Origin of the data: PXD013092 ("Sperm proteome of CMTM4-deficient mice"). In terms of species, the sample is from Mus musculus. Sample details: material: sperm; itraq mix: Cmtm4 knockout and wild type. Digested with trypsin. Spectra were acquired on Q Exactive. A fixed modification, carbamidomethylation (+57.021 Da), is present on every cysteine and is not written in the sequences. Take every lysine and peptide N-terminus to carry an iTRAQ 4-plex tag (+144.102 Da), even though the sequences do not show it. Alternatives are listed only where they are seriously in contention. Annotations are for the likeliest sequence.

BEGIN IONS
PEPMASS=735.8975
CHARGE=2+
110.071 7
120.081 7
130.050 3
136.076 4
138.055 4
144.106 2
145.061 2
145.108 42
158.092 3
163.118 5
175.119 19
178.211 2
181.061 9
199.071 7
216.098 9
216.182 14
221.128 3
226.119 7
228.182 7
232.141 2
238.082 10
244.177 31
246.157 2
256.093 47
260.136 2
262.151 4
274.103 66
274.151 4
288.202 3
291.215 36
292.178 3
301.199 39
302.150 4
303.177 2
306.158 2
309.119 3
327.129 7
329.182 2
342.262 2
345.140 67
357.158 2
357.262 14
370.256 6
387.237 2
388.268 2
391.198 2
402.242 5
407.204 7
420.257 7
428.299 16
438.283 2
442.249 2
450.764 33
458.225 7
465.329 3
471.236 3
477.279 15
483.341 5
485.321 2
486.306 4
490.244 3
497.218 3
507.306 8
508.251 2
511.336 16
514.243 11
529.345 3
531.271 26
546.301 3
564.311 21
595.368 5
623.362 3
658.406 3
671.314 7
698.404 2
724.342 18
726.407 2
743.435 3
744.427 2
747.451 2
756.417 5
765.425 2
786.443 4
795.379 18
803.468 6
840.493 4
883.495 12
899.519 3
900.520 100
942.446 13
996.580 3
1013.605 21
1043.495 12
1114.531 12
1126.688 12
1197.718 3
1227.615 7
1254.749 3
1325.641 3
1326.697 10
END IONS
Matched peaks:
- y1 +K, 291.215
- y2 +E, 420.257
- y3 +G, 477.279
- y4 +S, 564.311
- y5 +C, 724.342
- y6 +A, 795.379
- y7 +F, 942.446
- y8 +T, 1043.495
- y9 +A, 1114.531
- y10 +I, 1227.615
- b1 +V, 244.177
- b2 +I, 357.262
- b3 +A, 428.299
- b4 +T, 529.345
- b6 +FA, 747.451
- y4-H2O, 546.301
- b4-H2O, 511.336
- b5-H2O, 658.406
- a1, 216.182
- internal SGE-H2O, 256.093
- internal SGE, 274.103
- internal ATFA, 391.198
- imm. F, 120.081
- tag ion, 145.108
Assignment: VIATFACSGEK [0.99]
Modifications: only the fixed ones
Share of listed intensity explained: 41%
Backbone bonds with an ion: 10 of 10
Protein: 4-trimethylaminobutyraldehyde dehydrogenase (Aldh9a1, Q9JLJ2)
Residues: 39-49
Taxon: Mus musculus
Precursor neutral mass: 1469.780 Da